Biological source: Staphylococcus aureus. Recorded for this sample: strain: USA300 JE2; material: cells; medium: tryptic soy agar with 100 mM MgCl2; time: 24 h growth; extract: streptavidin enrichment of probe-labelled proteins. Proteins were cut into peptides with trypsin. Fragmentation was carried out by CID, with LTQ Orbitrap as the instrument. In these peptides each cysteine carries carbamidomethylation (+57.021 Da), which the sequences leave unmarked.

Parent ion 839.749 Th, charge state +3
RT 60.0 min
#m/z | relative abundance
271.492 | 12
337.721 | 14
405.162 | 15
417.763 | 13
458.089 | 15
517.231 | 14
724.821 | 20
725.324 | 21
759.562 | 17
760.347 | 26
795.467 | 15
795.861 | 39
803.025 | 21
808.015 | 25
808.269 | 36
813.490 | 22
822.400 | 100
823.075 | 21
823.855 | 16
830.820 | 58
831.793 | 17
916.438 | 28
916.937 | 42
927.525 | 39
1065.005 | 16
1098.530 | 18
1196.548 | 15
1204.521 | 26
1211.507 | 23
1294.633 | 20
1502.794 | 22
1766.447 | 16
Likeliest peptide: SVM(ox)DSGFDGYFLIAANPVDILTR
How sure: 60%
Could also be: other 40%
Peak annotations:
| m/z | ion |
|---|---|
| 813.49 | y7 |
| 927.53 | y8 |
| 795.47 | y7-H2O |